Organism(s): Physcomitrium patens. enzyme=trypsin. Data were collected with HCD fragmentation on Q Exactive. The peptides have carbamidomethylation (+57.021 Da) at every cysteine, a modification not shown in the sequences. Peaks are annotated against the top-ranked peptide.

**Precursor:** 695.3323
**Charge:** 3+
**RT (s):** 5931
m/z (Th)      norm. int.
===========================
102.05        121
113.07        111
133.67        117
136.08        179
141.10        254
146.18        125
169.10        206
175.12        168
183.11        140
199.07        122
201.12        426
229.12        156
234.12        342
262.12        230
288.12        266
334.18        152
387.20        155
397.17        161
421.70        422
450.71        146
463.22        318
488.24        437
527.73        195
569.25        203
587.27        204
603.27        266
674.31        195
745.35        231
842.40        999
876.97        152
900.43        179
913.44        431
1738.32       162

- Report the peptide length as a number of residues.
  Number of residues: 21.

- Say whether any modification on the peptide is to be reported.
  No, nothing to report.

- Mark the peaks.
  y1 at 175.12, y3 at 387.20, y4 at 488.24, y5 at 603.27, y6 at 674.31, y7 at 745.35, y8 at 842.40, y8++ at 421.70, y9 at 913.44, b2 at 229.12, b6 at 587.27, b6-H2O at 569.25, a1 at 102.05, a2 at 201.12, int(AP-CO) at 141.10, int(AP) at 169.10, int(SEA) at 288.12

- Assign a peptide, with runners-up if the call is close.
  {"EVSEAAPTESAVAPAADTPDR": "99%"}

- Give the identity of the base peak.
  m/z 842.40 represents y8, namely the last 8 residues (PAADTPDR), charge 1+.